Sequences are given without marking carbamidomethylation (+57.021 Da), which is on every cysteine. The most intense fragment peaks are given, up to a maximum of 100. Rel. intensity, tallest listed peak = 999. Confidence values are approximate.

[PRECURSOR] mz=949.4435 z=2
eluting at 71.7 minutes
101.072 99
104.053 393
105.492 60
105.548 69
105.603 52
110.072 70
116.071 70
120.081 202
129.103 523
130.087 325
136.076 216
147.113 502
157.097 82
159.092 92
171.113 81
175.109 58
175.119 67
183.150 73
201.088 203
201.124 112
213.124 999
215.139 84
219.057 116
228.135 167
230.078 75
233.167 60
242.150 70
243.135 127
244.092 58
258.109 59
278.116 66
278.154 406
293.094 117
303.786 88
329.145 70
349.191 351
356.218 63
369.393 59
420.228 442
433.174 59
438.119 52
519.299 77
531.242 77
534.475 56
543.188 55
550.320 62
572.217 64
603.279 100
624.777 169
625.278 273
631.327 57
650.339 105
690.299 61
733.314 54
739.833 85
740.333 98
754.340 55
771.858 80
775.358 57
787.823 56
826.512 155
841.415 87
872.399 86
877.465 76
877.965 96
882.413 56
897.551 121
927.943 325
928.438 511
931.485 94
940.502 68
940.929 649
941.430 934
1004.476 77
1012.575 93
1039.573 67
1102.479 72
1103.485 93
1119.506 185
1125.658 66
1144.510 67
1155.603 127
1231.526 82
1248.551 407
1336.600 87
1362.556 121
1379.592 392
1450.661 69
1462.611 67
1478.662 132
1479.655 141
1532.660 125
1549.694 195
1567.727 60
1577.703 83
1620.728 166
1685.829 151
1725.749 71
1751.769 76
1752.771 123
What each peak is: 147.11 -> y1, 278.15 -> y2, 349.19 -> y3, 420.23 -> y4, 519.30 -> y5, 650.34 -> y6, 157.10 -> b1, 228.14 -> b2, 841.42 -> b7, 1004.48 -> b8, 1119.51 -> b9, 1248.55 -> b10, 624.78 -> b10^2, 1379.59 -> b11, 690.30 -> b11^2, 1478.66 -> b12, 739.83 -> b12^2, 1549.69 -> b13, 775.36 -> b13^2, 1620.73 -> b14, 1751.77 -> b15, 130.09 -> y1-NH3, 1102.48 -> b9-NH3, 1231.53 -> b10-NH3, 1362.56 -> b11-NH3, 1532.66 -> b13-NH3, 129.10 -> a1, 1450.66 -> a12, 940.93 -> precursor-NH3^2, 171.11 -> internal VA, 201.09 -> internal AE, 242.15 -> internal VAA, 258.11 -> internal EQ, 329.15 -> internal AEQ, 101.07 -> imm. Q, 104.05 -> imm. M, 136.08 -> imm. Y, 740.33 -> b12^2 iso1, 941.43 -> precursor-NH3^2 iso1, 1103.49 -> b9-NH3 iso1, 1479.66 -> b12 iso1, 1752.77 -> b15 iso1
Candidates:
* (+43.01)-LAEQAERYDEMVAAMK [toss-up]
Measured neutral mass: 1896.872 Da

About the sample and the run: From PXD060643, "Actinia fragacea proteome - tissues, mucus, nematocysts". Sample origin: Actinia fragacea. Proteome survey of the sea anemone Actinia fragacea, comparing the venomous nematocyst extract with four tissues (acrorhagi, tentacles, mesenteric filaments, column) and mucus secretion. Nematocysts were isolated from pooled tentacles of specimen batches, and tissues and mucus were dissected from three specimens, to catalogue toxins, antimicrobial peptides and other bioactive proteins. Sample conditions: extract: SDT buffer protein extract, trypsin digest. The digestion used trypsin. The measurements used Q Exactive HF as the mass spectrometer and HCD for fragmentation.